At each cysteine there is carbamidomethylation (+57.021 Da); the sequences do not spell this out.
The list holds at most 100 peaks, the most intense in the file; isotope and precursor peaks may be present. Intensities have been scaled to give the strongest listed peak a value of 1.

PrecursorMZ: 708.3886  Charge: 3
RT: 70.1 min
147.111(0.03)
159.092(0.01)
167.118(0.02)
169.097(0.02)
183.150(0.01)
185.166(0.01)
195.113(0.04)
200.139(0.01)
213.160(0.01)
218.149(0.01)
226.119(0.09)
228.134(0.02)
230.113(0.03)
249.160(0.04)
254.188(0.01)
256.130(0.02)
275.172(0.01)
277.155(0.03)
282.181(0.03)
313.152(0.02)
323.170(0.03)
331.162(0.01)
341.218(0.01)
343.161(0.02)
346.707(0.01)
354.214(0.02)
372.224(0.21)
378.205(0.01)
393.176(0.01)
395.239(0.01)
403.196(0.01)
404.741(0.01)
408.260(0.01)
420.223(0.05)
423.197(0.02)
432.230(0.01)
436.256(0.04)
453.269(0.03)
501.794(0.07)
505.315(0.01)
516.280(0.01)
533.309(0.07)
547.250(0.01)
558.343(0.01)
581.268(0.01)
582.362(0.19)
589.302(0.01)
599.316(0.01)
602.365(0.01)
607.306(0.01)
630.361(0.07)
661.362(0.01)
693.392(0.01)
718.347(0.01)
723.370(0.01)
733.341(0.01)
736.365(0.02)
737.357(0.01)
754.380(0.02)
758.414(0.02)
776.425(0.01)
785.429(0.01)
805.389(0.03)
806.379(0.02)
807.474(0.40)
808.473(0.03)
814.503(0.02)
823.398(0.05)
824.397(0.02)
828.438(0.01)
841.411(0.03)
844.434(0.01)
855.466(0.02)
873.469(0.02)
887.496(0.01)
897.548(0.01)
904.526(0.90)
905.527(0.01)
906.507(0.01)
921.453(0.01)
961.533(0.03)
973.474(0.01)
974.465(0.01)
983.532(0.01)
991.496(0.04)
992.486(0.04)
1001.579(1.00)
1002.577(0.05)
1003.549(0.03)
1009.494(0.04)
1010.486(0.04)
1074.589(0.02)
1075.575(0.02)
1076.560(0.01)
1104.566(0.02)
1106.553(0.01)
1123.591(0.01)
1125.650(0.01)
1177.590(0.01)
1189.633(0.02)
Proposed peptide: LYTQTFSPAIPPPQPIPGAK
P(correct): 99%
Elemental formula: C101H155N23O27 | Explained intensity: 84% | Bond coverage: 14 of 19 | From protein: Vacuolar protein sorting-associated protein 9a (SMACR_00836, A0A8S9A3A3) | Order not shown by the fragments: L1-Y2, Q4-T5, P8-A9, P13-Q14, P15-I16
Marked peaks: 147.111 [y1] | 167.118 [PP-CO internal] | 169.097 [PA internal] | 195.113 [PP internal] | 200.139 [y2-H2O] | 218.149 [y2] | 226.119 [PQ internal] | 230.113 [TQ internal] | 249.160 [a2] | 256.130 [SPA internal] | 275.172 [y3] | 277.155 [b2] | 282.181 [PAI internal] | 313.152 [TQT-H2O internal] | 323.170 [PPQ internal] | 331.162 [TQT internal] | 354.214 [y4-H2O] | 372.224 [y4] | 378.205 [b3] | 393.176 [YTQ internal] | 403.196 [FSPA internal] | 420.223 [PPPQ internal] | 436.256 [PQPI internal] | 533.309 [PPQPI internal] | 582.362 [y6] | 589.302 [b5-H2O] | 607.306 [b5] | 630.361 [PPPQPI internal] | 693.392 [y7-NH3] | 736.365 [b6-H2O] | 737.357 [b6-NH3] | 754.380 [b6] | 807.474 [y8] | 808.473 [y8 isotope] | 823.398 [b7-H2O] | 824.397 [b7-H2O isotope] | 841.411 [b7] | 887.496 [y9-NH3] | 904.526 [y9] | 905.527 [y9 isotope] | 991.496 [b9-H2O] | 992.486 [b9-NH3] | 1001.579 [y10] | 1002.577 [y10 isotope] | 1009.494 [b9] | 1104.566 [b10-H2O]

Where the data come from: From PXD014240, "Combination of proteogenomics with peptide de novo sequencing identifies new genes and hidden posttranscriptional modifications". This one is from Sordaria macrospora. Sample details: strain: R19027 (wild type); genotype: wild type; genome: PRJNA391581; material: mycelium; time: 7 days; medium: BMM liquid medium; method: trypsin digestion, pH 8. The proteins were cleaved with trypsin.